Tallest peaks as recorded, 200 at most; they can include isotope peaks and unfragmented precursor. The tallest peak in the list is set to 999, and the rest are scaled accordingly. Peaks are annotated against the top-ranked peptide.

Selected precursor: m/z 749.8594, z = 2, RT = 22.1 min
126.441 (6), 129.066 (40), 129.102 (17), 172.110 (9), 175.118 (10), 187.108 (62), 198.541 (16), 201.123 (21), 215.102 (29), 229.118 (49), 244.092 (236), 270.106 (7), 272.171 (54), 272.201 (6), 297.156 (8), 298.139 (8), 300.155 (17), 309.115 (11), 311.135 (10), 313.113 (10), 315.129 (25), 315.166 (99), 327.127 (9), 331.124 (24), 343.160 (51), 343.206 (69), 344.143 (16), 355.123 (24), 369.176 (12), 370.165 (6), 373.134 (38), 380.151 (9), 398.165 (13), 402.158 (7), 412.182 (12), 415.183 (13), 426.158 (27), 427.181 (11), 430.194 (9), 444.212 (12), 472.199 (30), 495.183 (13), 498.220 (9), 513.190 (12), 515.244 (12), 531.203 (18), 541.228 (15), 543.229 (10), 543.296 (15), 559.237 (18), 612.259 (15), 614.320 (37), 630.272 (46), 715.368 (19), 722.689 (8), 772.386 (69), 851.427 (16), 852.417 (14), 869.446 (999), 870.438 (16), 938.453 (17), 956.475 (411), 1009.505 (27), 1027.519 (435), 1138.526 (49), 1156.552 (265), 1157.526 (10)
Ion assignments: 175.118 (y1) | 272.171 (y2) | 343.206 (y3) | 543.296 (y5) | 614.320 (y6) | 715.368 (y7) | 772.386 (y8) | 869.446 (y9) | 956.475 (y10) | 1027.519 (y11) | 1156.552 (y12) | 129.066 (b2) | 244.092 (b3) | 343.160 (b4) | 472.199 (b5) | 543.229 (b6) | 630.272 (b7) | 851.427 (y9-H2O) | 852.417 (y9-NH3) | 938.453 (y10-H2O) | 1009.505 (y11-H2O) | 1138.526 (y12-H2O) | 612.259 (b7-H2O) | 315.166 (a4) | 515.244 (a6) | 187.108 (int. DV-CO) | 201.123 (int. VE-CO) | 215.102 (int. DV) | 229.118 (int. VE) | 298.139 (int. EAP) | 300.155 (int. VEA) | 344.143 (int. DVE) | 369.176 (int. AEAP) | 415.183 (int. ADVE)
Leading candidate: GADVEASPGTAAEAPR
Confidence in the match: very high
Other candidates: none close
Chemical formula: C61H99N19O25
Theoretical neutral mass: 1497.7059 Da
Precursor error: -1.1 ppm
Cleavages seen: 13 of 15
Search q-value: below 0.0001
Protein: Uncharacterized protein (SMACR_09098, A0A8S8ZJB9)
Species: Sordaria macrospora
Measured neutral mass: 1497.704 Da
Peptide ends: one end was not made by the enzyme
Residues whose order the peaks leave open: G1-A2, A12-E13

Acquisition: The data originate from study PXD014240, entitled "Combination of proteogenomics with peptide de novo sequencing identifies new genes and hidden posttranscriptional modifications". Sample: Sordaria macrospora. The enzyme used for digestion was trypsin.